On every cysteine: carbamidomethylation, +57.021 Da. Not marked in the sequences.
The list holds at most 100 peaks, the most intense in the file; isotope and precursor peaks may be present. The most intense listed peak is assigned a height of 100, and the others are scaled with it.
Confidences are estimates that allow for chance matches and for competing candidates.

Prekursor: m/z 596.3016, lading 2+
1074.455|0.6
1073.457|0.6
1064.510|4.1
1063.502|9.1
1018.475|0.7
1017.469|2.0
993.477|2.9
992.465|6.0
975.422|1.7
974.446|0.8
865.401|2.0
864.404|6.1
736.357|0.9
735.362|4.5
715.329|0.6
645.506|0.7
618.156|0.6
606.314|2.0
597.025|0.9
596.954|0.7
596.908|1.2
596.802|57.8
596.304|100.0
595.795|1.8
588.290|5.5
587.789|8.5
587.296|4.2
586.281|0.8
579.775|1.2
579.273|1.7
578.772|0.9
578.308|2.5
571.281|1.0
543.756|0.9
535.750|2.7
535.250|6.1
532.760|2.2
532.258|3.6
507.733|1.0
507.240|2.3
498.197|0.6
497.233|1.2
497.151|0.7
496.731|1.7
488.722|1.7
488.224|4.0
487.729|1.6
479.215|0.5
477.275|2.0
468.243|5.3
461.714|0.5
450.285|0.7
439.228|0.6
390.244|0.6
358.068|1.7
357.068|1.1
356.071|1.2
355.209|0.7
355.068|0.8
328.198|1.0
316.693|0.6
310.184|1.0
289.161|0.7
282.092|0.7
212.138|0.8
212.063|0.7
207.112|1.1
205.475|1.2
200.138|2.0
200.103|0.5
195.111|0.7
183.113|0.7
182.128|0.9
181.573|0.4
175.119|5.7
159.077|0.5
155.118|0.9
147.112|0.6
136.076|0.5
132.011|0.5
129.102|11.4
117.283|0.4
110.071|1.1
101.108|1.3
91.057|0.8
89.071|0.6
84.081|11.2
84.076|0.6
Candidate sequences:
#1 KAQEEESSKR 99%
Mods: none
Molecular formula: C47H82N16O20
Monoisotopic mass: 1190.5891 Da
Organism: Homo sapiens
Precursor neutral mass: 1190.589 Da
Order not fixed by the main ion series: S8-K9
Peak annotations:
m/z 84.081: imm(K-NH3)
m/z 101.108: a1
m/z 175.119: y1
m/z 182.128: b2-H2O
m/z 183.113: b2-NH3
m/z 200.103: int. AQ
m/z 200.138: b2
m/z 310.184: b3-H2O
m/z 328.198: b3
m/z 390.244: y3
m/z 439.228: b4-H2O
m/z 477.275: y4
m/z 487.729: y8-H2O++
m/z 488.224: y8-NH3++
m/z 488.722: y8-NH3++ isotope
m/z 496.731: y8++
m/z 497.233: y8++ isotope
m/z 532.258: y9++
m/z 532.760: y9++ isotope
m/z 586.281: b5
m/z 587.296: p-H2O++
m/z 587.789: p-NH3++
m/z 588.290: p-NH3++ isotope
m/z 596.304: p++
m/z 596.802: p++ isotope
m/z 606.314: y5
m/z 715.329: b6
m/z 735.362: y6
m/z 864.404: y7
m/z 865.401: y7 isotope
m/z 974.446: y8-H2O
m/z 975.422: y8-NH3
m/z 992.465: y8
m/z 1017.469: b9
m/z 1018.475: b9 isotope
m/z 1063.502: y9
m/z 1064.510: y9 isotope

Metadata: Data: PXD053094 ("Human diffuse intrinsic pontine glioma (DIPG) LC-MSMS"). Sampled organism(s): Homo sapiens. The digest was prepared with trypsin. Measured on Q Exactive HF (HCD).